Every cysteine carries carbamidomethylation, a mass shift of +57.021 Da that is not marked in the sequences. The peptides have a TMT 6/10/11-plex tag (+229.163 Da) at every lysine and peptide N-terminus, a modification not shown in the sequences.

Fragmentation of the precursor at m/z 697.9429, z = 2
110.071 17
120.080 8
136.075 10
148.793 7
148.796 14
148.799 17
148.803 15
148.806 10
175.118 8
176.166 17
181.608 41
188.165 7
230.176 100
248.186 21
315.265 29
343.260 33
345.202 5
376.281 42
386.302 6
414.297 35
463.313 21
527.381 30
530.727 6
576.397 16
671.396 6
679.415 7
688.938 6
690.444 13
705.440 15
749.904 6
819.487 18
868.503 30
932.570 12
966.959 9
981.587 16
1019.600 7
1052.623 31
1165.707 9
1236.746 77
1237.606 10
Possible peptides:
#1 IALYELSK: near certain, 99%
Intensity explained: 47% | Cleavages seen: 7 of 7 | Species: Escherichia coli | Residues the ladder does not order: none
Labelled peaks: 376.281 -> y1, 463.313 -> y2, 576.397 -> y3, 705.440 -> y4, 868.503 -> y5, 981.587 -> y6, 1052.623 -> y7, 343.260 -> b1, 414.297 -> b2, 527.381 -> b3, 690.444 -> b4, 819.487 -> b5, 932.570 -> b6, 1019.600 -> b7, 315.265 -> a1, 386.302 -> a2, 688.938 -> parent-H2O^2, 136.075 -> Imm-Y

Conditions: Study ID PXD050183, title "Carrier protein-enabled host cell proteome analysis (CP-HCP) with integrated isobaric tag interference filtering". Sampled organism(s): Escherichia coli. Proteins were subjected to digestion with trypsin. The instrument was Orbitrap Fusion, and the fragmentation method was HCD.